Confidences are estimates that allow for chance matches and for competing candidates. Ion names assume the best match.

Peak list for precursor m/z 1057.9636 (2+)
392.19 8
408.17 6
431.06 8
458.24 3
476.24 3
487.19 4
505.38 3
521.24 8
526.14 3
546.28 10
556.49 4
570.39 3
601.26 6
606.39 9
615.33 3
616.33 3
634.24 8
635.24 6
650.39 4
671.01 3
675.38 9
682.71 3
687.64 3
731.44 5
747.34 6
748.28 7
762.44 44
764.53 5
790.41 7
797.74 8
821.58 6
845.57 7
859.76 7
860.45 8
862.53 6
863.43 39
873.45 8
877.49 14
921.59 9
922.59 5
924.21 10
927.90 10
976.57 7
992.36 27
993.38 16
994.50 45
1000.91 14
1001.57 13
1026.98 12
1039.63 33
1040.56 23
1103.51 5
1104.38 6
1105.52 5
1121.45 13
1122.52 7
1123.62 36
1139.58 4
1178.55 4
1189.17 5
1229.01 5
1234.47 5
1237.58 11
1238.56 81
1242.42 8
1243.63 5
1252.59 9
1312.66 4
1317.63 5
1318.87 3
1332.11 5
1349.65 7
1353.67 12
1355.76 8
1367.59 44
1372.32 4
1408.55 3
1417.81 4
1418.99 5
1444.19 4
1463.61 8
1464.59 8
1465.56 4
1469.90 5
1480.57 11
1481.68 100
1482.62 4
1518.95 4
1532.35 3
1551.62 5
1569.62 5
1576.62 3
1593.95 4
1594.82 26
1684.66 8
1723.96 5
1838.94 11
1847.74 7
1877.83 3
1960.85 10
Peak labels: 546.28 -> y4, 675.38 -> y5 +E, 762.44 -> y6 +S, 863.43 -> y7 +T, 994.50 -> y8 +M, 1123.62 -> y9 +E, 1238.56 -> y10 +D, 1367.59 -> y11 +E, 1481.68 -> y12 +N, 1594.82 -> y13 +I, 862.53 -> y14 2+ +E, 1838.94 -> y15 +D, 1001.57 -> y16 2+ +Y, 392.19 -> b3 +LYD, 521.24 -> b4 +E, 634.24 -> b5 +I, 748.28 -> b6 +N, 877.49 -> b7 +E, 1121.45 -> b9 +DE, 1252.59 -> b10 +M, 1353.67 -> b11 +T, 1569.62 -> b13 +SE, 1684.66 -> b14 +D, 1847.74 -> b15 +Y, 1960.85 -> b16 +L, 976.57 -> y8-H2O, 1349.65 -> y11-H2O, 1463.61 -> y12-H2O, 1464.59 -> y12-NH3, 731.44 -> b6-NH3, 860.45 -> b7-NH3, 1103.51 -> b9-H2O, 1234.47 -> b10-H2O, 1551.62 -> b13-H2O, 606.39 -> a5, 1122.52 -> b9 isotope, 1465.56 -> y12-NH3 isotope, 1482.62 -> y12 isotope
Interpretation: LYDEINEDEMTSEDYLK(+8.01)
Confidence: 0.99
Runners-up: none
Formula: C84[13C]6H135N17[15N]2O37S; Precursor mass error: -0.1 ppm; Bond coverage: 16 of 16; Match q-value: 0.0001; Source protein: Uncharacterized protein (NWMN_1374, A0A0H3KCT4); Order not shown by the fragments: none

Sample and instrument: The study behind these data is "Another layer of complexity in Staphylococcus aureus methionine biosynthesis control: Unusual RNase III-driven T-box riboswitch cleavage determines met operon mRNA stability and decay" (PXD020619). Sample organism: Staphylococcus aureus subsp. aureus str. Newman. Recorded for this sample: strain: Newman; material: cells; medium: chemically defined medium without methionine; treatment: methionine addition after methionine deprivation; dose: 10 mM methionine. The peptides come from proteins digested with trypsin. The fragment scans are low resolution (about ±0.5 m/z).